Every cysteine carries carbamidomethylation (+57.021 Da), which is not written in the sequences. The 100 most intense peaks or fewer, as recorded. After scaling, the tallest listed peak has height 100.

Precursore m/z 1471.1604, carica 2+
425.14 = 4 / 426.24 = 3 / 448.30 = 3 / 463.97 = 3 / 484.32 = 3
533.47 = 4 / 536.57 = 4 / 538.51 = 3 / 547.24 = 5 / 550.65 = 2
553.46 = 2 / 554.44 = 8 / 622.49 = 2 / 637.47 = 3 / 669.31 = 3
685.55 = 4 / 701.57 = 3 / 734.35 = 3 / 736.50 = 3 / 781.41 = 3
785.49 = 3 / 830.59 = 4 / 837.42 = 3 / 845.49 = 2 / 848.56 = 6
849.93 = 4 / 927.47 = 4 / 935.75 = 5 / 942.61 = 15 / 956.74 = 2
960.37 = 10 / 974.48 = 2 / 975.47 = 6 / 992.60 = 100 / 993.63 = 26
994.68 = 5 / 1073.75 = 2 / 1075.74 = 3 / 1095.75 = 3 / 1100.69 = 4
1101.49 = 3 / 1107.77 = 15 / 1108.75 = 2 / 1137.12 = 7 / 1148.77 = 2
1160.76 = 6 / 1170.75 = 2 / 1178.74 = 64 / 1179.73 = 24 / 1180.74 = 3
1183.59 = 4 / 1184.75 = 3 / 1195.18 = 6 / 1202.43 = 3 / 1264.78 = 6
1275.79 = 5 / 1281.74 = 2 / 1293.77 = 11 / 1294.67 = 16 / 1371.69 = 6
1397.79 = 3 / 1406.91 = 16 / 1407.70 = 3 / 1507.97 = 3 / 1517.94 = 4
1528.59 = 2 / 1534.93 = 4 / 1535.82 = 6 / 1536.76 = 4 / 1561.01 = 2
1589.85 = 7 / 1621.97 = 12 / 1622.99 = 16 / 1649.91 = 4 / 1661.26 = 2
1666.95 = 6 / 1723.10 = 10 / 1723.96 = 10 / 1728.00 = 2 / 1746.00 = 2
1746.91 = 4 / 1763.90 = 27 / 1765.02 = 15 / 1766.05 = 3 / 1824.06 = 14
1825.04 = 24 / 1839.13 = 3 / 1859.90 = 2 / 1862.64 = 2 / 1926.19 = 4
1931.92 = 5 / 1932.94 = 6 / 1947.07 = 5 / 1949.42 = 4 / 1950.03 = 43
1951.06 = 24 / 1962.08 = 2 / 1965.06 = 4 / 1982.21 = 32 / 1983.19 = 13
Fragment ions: y4 at 538.51, b5 at 554.44, y5 at 685.55, y6-H2O at 830.59, y6 at 848.56, y7 at 935.75, b8-H2O at 942.61, y8 at 992.60, y8 isotope at 993.63, b10-H2O at 1100.69, y9 at 1107.77, y9 isotope at 1108.75, y10-H2O at 1160.76, y10 at 1178.74, y10 isotope at 1179.73, y11-H2O at 1275.79, y11 at 1293.77, y12 at 1406.91, y13 at 1534.93, b14 at 1535.82, b14 isotope at 1536.76, y14 at 1621.97, y15 at 1723.10, y15 isotope at 1723.96, b16-H2O at 1746.00, b16-NH3 at 1746.91, b16 at 1763.90, b16 isotope at 1765.02, y16 at 1824.06, b18-H2O at 1931.92, b18 at 1950.03, b18 isotope at 1951.06, y18-NH3 at 1965.06, y18 at 1982.21, y18 isotope at 1983.19
Possible identities:
1) (pyro)-QPESEDKYGTTTSQLDADGSYFLYSR (prob. 0.99)
Precursor error: +4.3 ppm; Matched intensity: 67%; Cleavages seen: 15 of 25; Neutral mass: 2940.306 Da; Order not fixed by the main ion series: Q1-E5, D6-Y8, G9-T10, L23-R26

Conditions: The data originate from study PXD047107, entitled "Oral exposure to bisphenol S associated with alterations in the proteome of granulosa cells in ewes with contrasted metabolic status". In terms of species, the sample is from Ovis aries. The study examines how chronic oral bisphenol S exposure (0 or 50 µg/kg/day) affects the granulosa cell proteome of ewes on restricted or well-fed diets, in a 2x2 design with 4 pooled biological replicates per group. Sample details: strain: Ile-de-France; material: granulosa cells from preovulatory follicles; fraction: gel band 2. Protease for the digest: trypsin. Mass spectrometer used: LTQ Orbitrap Velos. Fragment m/z values are accurate only to about 0.5.